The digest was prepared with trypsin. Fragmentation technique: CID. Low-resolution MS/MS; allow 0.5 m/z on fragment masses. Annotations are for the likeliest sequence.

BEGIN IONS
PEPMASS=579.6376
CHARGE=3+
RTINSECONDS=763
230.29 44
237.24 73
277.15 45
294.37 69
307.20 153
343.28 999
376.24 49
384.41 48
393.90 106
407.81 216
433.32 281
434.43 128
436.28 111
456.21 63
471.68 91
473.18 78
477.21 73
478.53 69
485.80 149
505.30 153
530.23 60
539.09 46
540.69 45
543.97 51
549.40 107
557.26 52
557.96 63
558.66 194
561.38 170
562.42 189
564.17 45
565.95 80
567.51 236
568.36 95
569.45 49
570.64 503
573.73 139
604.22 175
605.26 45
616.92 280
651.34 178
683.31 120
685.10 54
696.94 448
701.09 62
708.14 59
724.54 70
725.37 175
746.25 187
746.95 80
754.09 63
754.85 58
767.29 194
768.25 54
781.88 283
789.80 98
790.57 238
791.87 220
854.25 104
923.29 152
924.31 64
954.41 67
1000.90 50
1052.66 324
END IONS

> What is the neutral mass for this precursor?
A neutral mass of 1735.891 Da follows from (m/z − 1.00728) × 3.

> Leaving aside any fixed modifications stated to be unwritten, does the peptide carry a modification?
Yes. Reportable: a TMT 6/10/11-plex tag on the N-terminus and carbamidomethylation on C10.

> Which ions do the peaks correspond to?
- y(4), 505.30
- y(5), 604.22
- y(6), 767.29
- y(6)^2, 384.41
- y(8), 923.29
- y(9), 1052.66
- b(2), 473.18
- b(2)^2, 237.24
- b(4)^2, 343.28
- b(5)^2, 407.81
- b(6)^2, 436.28
- b(7)^2, 485.80
- b(8)^2, 567.51
- b(9)^2, 616.92
- b(10)^2, 696.94
- b(11)^2, 746.25
- b(12)^2, 781.88
- b(2)-17, 456.21
- precursor-18^3, 573.73
- y(5) 13C, 605.26
- y(6) 13C, 768.25
- y(8) 13C, 924.31

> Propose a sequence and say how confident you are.
(tmt)-SRPDEGVYVC(cam)VAR
Assignment confidence: secure, 99%
Close rivals: none in contention

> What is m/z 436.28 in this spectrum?
m/z 436.28 is due to b(6)^2, that is, the first 6 residues (SRPDEG), charge 2+.